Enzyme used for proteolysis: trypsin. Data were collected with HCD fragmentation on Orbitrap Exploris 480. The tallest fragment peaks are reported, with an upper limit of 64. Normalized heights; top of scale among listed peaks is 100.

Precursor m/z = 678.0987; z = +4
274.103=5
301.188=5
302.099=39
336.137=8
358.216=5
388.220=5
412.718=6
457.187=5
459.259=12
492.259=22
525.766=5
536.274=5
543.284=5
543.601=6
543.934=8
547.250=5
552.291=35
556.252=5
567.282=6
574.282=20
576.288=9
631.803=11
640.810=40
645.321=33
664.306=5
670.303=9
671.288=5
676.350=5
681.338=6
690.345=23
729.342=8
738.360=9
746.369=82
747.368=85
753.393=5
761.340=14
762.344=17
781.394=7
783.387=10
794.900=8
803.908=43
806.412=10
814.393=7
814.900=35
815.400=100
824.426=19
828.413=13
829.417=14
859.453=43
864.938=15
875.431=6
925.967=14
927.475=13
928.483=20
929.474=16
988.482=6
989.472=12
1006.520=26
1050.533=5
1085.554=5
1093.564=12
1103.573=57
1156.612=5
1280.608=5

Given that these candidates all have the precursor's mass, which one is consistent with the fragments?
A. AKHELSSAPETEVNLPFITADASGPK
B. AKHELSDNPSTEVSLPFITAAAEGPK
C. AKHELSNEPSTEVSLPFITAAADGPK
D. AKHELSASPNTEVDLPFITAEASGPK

AKHELSSAPETEVNLPFITADASGPK, listed as A. In terms of matched b and y ions, the counts are 23 for A, 3 for B, 1 for C and 5 for D.

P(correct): 0.99
Identified fragments: 301.19 = y3 +GPK | 388.22 = y4 +S | 459.26 = y5 +A | 574.28 = y6 +D | 645.32 = y7 +A | 746.37 = y8 +T | 859.45 = y9 +I | 1006.52 = y10 +F | 1103.57 = y11 +P | 552.29 = y11²⁺ | 753.39 = b7 | 824.43 = b8 +A | 412.72 = b8²⁺ | 1050.53 = b10 +PE | 525.77 = b10²⁺ | 576.29 = b11²⁺ +T | 1280.61 = b12 +E | 640.81 = b12²⁺ | 690.35 = b13²⁺ +V | 747.37 = b14²⁺ +N | 803.91 = b15²⁺ +L | 536.27 = b15³⁺ | 925.97 = b17²⁺ +PF | 729.34 = y8-NH3 | 1085.55 = y11-H2O | 543.28 = y11-H2O²⁺ | 806.41 = b8-H2O | 567.28 = b11-H2O²⁺ | 631.80 = b12-H2O²⁺ | 681.34 = b13-H2O²⁺ | 738.36 = b14-H2O²⁺ | 794.90 = b15-H2O²⁺ | 274.10 = internal-DAS | 358.22 = internal-LPF | 670.30 = internal-PETEVN